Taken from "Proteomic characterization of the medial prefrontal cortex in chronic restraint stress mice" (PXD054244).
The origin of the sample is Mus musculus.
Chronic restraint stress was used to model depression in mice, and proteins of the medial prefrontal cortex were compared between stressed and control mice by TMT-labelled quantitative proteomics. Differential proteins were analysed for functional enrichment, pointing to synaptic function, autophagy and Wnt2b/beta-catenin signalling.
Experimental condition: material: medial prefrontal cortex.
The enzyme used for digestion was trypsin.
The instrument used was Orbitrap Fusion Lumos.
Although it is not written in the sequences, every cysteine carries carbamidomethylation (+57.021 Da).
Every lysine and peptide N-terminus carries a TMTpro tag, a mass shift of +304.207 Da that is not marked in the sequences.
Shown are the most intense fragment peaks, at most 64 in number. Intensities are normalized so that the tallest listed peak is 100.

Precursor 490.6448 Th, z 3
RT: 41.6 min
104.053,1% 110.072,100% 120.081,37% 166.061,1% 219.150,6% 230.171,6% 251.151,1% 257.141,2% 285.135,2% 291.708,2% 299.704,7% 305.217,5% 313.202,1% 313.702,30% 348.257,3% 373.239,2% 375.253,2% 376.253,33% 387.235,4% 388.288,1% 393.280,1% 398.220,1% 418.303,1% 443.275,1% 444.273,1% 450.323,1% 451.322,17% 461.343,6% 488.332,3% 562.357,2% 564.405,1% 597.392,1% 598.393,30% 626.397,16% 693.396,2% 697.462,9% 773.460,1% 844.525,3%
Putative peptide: ALHFVFK (near certain, 99%)
Modifications: only the fixed ones | Calculated monoisotopic mass: 1468.9052 Da | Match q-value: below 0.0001 | Protein: Glyoxalase domain-containing protein 4 (Glod4, Q9CPV4) | Protein positions: 6-12 | Organism: Mus musculus | Measured neutral mass: 1468.913 Da
Fragment ions: 451.322 y1, 598.393 y2, 697.462 y3, 844.525 y4, 376.253 b1, 626.397 b3, 313.702 b3(2+), 773.460 b4, 387.235 b4(2+), 348.257 a1, 461.343 a2, 251.151 LH internal, 257.141 HF-28 internal, 285.135 HF internal, 398.220 LHF internal, 110.072 imm. H, 120.081 imm. F, 305.217 whole tag